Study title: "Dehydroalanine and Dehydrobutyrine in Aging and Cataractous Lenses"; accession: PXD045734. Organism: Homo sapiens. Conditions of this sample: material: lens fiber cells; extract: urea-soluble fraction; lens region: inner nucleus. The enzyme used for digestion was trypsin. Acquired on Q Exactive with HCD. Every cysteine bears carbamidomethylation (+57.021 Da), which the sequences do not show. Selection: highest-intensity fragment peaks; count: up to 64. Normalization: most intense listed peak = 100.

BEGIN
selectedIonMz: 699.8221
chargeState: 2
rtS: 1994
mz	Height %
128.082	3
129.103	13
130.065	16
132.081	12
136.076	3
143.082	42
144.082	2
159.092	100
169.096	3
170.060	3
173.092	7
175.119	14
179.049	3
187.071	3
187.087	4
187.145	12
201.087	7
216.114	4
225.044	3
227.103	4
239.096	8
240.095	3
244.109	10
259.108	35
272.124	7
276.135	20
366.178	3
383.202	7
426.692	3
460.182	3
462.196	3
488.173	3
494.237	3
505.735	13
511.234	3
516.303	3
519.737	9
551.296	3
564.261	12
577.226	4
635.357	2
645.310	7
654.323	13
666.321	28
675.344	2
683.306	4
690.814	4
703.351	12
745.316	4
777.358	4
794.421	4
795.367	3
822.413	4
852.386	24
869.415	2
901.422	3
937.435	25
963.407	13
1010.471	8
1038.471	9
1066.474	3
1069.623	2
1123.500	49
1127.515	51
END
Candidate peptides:
#1 AAEPERPADEGWA 99%
Modifications: none | Calculated monoisotopic mass: 1397.6212 Da | Matched intensity: 61% | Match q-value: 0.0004 | Species: Homo sapiens | Precursor neutral mass: 1397.630 Da | Peptide ends: one end was not made by the enzyme
Peak annotations: 143.082 [b2]; 159.092 [Imm-W]; 169.096 [internal PA]; 173.092 [internal AE-28]; 187.071 [internal AD]; 201.087 [internal AE]; 216.114 [internal GW-28]; 227.103 [internal EP]; 244.109 [internal GW]; 272.124 [b3]; 276.135 [y2]; 383.202 [internal PER]; 462.196 [y4]; 551.296 [internal PERPA]; 564.261 [y10^2+]; 577.226 [y5]; 654.323 [b6]; 666.321 [internal PERPAD]; 690.814 [prec-18^2+]; 745.316 [y7]; 794.421 [a8]; 822.413 [b8]; 901.422 [y8]; 937.435 [b9]; 1066.474 [b10]; 1123.500 [b11]; 1127.515 [y10]